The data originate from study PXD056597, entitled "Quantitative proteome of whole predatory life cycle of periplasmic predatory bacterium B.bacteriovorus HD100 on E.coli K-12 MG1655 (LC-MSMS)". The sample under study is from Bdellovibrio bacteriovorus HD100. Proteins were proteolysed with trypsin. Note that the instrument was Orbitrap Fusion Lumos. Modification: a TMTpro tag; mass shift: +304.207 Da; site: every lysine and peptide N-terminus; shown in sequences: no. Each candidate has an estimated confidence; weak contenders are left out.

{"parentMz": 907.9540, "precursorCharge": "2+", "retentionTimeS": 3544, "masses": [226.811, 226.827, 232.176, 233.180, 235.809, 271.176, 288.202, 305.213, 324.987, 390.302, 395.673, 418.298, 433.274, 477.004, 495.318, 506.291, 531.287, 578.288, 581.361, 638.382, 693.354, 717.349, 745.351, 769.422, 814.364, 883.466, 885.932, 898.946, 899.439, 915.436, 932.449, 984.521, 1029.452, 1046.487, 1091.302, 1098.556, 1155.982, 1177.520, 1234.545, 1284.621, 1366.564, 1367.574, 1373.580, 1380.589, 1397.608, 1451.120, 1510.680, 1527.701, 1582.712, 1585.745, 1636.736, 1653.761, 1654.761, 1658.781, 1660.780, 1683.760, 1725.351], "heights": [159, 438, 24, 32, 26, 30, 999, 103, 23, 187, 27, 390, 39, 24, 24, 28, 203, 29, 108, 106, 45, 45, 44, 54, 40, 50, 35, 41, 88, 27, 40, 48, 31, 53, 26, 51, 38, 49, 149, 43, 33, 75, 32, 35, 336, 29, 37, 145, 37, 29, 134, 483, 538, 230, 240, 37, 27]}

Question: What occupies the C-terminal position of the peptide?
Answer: Arginine (R).

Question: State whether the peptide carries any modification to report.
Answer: The answer is no.

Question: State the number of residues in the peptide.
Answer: A total of 14 residues.

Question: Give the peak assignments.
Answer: 288.202 y2, 531.287 y5, 717.349 y7, 932.449 y9, 1046.487 y10, 1177.520 y11, 1234.545 y12, 1397.608 y13, 418.298 b1, 581.361 b2, 638.382 b3, 769.422 b4, 883.466 b5, 984.521 b6, 1098.556 b7, 1284.621 b9, 1527.701 b12, 271.176 y2-NH3, 814.364 y8-NH3, 1029.452 y10-NH3, 1380.589 y13-NH3, 1510.680 b12-NH3, 390.302 a1, 898.946 precursor-H2O²⁺, 899.439 precursor-NH3²⁺, 305.213 whole tag

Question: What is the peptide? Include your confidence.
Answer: IYGMNTNGEGADLR (very high, 99%)

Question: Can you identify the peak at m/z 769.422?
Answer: The peak at m/z 769.422 belongs to b4, i.e. the first 4 residues (IYGM), charge 1+.